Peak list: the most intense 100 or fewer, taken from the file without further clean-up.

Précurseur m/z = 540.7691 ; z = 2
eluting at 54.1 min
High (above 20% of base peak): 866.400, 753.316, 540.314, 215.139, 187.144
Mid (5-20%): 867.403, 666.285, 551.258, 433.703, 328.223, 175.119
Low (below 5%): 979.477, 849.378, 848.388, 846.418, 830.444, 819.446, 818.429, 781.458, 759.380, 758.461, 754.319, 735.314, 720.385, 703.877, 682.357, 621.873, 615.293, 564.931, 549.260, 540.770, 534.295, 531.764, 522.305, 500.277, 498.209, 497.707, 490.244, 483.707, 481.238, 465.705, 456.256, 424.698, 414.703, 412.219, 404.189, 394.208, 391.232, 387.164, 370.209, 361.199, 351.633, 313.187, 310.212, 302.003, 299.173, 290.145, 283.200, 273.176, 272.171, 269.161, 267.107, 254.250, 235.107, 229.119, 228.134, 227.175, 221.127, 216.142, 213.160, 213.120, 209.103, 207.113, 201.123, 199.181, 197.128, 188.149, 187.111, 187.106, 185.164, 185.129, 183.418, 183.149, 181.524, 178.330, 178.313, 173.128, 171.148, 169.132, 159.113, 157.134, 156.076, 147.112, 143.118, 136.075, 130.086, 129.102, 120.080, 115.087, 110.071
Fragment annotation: y1 (175.119), y2 (290.145), y3 (404.189), y4 (551.258), y5 (666.285), y6 (753.316), y7 (866.400), y7(2+) (433.703), y8 (979.477), y8(2+) (490.244), b2 (215.139), b3 (328.223), y3-17 (387.164), y7-18 (848.388), y7-17 (849.378), y7-18(2+) (424.698), y8-18(2+) (481.238), b2-18 (197.128), b3-18 (310.212), a2 (187.144), precursor-18(2+) (531.764), precursor(2+) (540.770), LS-28 internal (173.128), LL-28 internal (199.181), LS internal (201.123), LL internal (227.175), imm(F) (120.080), a2 13C (188.149), b2 13C (216.142), y6 13C (754.319), y7 13C (867.403)
First choice: TLLSDFNDR
Reliability: 99%
PTMs: none
Monoisotopic mass: 1079.5247 Da
Precursor error: -1.0 ppm
Intensity explained: 76%
Bonds covered: 8 of 8
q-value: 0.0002
Measured neutral mass: 1079.524 Da

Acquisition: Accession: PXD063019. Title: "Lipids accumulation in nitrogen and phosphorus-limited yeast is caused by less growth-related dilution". The study covers Yarrowia lipolytica and Rhodotorula toruloides. Sample details: strain: IFO0880; material: cells; method: label-free data-dependent acquisition, Orbitrap Fusion Lumos. enzyme=trypsin. Precursor fragmentation: HCD.